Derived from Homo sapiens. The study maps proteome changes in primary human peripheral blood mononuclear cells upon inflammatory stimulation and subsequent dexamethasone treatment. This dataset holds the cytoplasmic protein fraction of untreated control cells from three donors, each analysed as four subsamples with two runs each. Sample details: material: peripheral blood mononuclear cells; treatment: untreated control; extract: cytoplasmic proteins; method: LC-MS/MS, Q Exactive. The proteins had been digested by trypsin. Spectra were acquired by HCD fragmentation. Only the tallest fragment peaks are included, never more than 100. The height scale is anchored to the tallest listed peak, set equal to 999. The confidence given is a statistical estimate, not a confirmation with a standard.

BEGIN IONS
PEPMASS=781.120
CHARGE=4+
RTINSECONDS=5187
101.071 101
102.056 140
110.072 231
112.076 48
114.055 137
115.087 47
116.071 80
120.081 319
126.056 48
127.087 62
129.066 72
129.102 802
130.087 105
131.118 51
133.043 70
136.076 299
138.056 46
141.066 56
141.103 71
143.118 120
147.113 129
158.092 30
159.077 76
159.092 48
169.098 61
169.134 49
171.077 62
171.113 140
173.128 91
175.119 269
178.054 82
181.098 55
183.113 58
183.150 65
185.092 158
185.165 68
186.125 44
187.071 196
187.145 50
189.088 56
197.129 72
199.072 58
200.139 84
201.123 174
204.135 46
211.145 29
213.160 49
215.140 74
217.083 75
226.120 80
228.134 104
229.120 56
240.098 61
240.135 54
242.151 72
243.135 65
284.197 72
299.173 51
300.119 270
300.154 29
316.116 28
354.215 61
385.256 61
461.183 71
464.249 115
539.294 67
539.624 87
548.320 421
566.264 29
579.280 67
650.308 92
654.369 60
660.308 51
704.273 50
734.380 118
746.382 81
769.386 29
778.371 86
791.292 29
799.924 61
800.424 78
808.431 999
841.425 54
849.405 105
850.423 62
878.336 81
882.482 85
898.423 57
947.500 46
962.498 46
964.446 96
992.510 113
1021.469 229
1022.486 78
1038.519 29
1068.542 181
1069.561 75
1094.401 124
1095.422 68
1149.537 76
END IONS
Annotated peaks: [(102.056, "imm E"), (114.055, "b1"), (133.043, "imm C(cam)"), (136.076, "imm Y"), (158.092, "y1-NH3"), (175.119, "y1"), (185.092, "b2"), (300.119, "b3"), (300.154, "int. ADI"), (385.256, "y3"), (461.183, "int. DC[+57.0215]KG"), (539.294, "y14+++"), (539.624, "y14+++ M+1"), (548.320, "y4"), (654.369, "int. PRNSAK"), (734.380, "y6"), (799.924, "y14-NH3++"), (800.424, "y14-NH3++ M+1"), (808.431, "y14++"), (849.405, "y7"), (962.498, "y8"), (1038.519, "y18++")]
Assignment: [+42.0106]-AADISESSGADC[+57.0215]KGDPRNSAKLDADYPLR - 0.90
Modifications: acetylation on the N-terminus and carbamidomethylation on C12 | Calculated mass: 3120.4418 Da | Backbone bonds with an ion: 11 of 28 | Source protein: Density-regulated protein (DENR, O43583) | Observed mass: 3120.451 Da | Order not fixed by the main ion series: I4-D11, C12-D15, P16-K21, A24-D25, P27-L28